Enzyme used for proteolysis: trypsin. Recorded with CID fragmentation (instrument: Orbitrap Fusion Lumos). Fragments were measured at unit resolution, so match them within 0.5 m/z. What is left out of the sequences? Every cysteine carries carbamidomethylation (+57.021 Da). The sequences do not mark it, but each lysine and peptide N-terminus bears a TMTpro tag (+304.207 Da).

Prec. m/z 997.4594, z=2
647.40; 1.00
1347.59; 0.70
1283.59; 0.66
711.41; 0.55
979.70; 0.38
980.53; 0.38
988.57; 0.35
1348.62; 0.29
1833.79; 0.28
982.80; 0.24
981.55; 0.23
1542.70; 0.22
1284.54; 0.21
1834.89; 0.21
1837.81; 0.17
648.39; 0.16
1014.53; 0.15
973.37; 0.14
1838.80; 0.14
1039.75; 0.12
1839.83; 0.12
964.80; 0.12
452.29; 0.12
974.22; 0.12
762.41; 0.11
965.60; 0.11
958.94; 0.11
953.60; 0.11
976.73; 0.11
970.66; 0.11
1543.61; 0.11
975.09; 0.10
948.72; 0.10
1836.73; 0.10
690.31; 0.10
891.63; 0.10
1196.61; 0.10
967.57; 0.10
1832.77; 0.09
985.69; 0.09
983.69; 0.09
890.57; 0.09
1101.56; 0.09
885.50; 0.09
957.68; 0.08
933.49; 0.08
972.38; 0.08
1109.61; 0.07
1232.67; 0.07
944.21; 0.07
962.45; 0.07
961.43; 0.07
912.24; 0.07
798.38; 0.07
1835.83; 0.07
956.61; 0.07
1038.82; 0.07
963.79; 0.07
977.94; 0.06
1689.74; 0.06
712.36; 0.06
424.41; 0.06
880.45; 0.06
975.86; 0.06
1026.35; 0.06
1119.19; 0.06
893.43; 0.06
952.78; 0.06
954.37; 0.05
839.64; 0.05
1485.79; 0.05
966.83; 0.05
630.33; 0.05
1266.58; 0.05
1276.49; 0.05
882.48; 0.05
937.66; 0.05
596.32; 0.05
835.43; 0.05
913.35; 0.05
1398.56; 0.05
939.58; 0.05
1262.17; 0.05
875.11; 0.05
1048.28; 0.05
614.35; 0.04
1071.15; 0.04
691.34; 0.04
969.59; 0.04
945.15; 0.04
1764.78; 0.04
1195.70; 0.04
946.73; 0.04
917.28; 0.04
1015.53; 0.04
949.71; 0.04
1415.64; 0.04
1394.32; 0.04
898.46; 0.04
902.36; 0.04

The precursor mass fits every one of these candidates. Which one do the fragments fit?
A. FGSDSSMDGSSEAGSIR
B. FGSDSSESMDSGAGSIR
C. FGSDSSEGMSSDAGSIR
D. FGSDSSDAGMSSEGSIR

Answer: B, FGSDSSESMDSGAGSIR. How many b and y ions match? 11 for A, 19 for B, 14 for C and 13 for D.

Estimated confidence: 99%
Labelled peaks: 647.40: y7, 1347.59: b10, 1283.59: y13, 711.41: b4, 980.53: y10, 988.57: parent-H2O++, 1348.62: b10 isotope, 981.55: y10 isotope, 1542.70: y16, 1284.54: y13 isotope, 648.39: y7 isotope, 1014.53: b7, 452.29: b1, 762.41: y8, 1543.61: y16 isotope, 1196.61: y12, 1101.56: b8, 885.50: b6, 1109.61: y11, 1232.67: b9, 962.45: y10-H2O, 798.38: b5, 712.36: b4 isotope, 424.41: a1, 893.43: y9, 1485.79: y15, 630.33: y7-NH3, 1266.58: y13-NH3, 596.32: b3, 1398.56: y14, 1015.53: b7 isotope